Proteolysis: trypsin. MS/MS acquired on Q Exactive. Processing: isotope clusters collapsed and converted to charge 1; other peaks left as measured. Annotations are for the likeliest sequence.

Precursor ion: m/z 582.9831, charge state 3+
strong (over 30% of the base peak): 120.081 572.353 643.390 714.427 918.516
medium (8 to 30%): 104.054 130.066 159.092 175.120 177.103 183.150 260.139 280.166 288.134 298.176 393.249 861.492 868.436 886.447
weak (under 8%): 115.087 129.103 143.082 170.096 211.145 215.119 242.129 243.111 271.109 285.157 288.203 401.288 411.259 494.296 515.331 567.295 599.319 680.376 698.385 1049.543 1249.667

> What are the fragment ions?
{"y1": 175.120, "y2": 288.203, "y3": 401.288, "y4": 515.331, "y5": 572.353, "y6": 643.390, "y7": 714.427, "y8": 861.492, "y9": 918.516, "y10": 1049.543, "y12": 1249.667, "b2": 288.134, "b6": 698.385, "b8": 886.447, "b5-18": 567.295, "b6-18": 680.376, "b8-18": 868.436, "a2": 260.139, "internal AA-28": 115.087, "internal AA": 143.082, "internal PL-28": 183.150, "internal PL": 211.145, "internal AGN": 243.111, "internal PLS-18": 280.166, "internal GNL": 285.157, "internal PLS": 298.176, "internal PLSL": 411.259, "internal PLSLMG": 599.319, "immonium M": 104.054, "immonium F": 120.081, "immonium W": 159.092}

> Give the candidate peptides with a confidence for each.
WTPLSLMGFAAGNLLR
Estimated confidence: secure, 99%